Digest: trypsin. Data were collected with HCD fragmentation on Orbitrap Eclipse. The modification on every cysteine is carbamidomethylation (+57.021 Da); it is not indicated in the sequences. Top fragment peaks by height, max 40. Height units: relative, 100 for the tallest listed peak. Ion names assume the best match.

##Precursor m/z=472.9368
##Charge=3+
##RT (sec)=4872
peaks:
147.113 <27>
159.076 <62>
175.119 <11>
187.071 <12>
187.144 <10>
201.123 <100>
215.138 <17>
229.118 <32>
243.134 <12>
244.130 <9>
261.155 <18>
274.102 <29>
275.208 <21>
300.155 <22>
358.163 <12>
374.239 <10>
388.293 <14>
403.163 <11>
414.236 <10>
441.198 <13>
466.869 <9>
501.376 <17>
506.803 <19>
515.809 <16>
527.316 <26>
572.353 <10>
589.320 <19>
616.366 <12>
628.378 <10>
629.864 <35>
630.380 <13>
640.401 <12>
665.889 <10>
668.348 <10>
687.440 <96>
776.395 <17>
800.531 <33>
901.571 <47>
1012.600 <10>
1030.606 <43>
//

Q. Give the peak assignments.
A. y1 +K = 147.113 | y2 +K = 275.208 | y3 +L = 388.293 | y4 +I = 501.376 | y6 +GE = 687.440 | y7 +I = 800.531 | y8 +T = 901.571 | y9 +E = 1030.606 | y9 2+ = 515.809 | y10 2+ +I = 572.353 | y11 2+ +D = 629.864 | b2 +SA = 159.076 | b3 +D = 274.102 | y9-H2O = 1012.600 | y9-H2O 2+ = 506.803 | internal-AD = 187.071 | internal-TI-CO = 187.144 | internal-DI-CO = 201.123 | internal-TI = 215.138 | internal-DI = 229.118 | internal-IE = 243.134 | internal-ADI = 300.155 | internal-DIE = 358.163

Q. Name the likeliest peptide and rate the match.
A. SADIETIGEILKK
Conf.: 99%

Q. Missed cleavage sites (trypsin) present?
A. 1, namely after K12.